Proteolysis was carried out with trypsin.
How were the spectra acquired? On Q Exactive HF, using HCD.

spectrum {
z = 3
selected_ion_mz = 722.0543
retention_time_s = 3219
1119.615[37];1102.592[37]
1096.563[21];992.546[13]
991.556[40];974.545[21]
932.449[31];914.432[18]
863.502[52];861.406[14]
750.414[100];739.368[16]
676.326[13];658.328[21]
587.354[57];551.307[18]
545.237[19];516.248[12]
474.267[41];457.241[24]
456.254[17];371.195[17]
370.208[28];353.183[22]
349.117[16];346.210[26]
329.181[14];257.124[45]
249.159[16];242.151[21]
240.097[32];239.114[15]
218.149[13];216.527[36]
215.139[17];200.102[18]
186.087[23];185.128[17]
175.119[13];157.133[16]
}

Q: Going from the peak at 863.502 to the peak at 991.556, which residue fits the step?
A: Gap of 128.054 observed, consistent with residue mass 128.059 for glutamine (Q).

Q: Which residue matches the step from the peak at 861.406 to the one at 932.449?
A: The distance between the peaks is 71.043, which fits the residue mass of alanine (A), 71.037.

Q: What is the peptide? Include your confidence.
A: TSC[+57.0215]LTLGQAIQQLYIQQAK
Probability: 99%

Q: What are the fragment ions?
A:
m/z 157.133: internal-AI-CO
m/z 185.128: internal-AI
m/z 186.087: internal-GQ
m/z 200.102: internal-QA
m/z 215.139: internal-LT
m/z 218.149: y2
m/z 242.151: internal-IQ
m/z 257.124: internal-QQ
m/z 329.181: y3-NH3
m/z 346.210: y3
m/z 349.117: b3
m/z 370.208: internal-IQQ
m/z 456.254: y4-H2O
m/z 457.241: y4-NH3
m/z 474.267: y4
m/z 545.237: b5-H2O
m/z 587.354: y5
m/z 658.328: b6-H2O
m/z 676.326: b6
m/z 750.414: y6
m/z 861.406: b8
m/z 863.502: y7
m/z 914.432: b9-H2O
m/z 932.449: b9
m/z 991.556: y8
m/z 1102.592: y9-NH3
m/z 1119.615: y9

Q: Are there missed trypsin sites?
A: The peptide contains none.

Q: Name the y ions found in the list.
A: y2, y3, y4, y5, y6, y7, y8 and y9.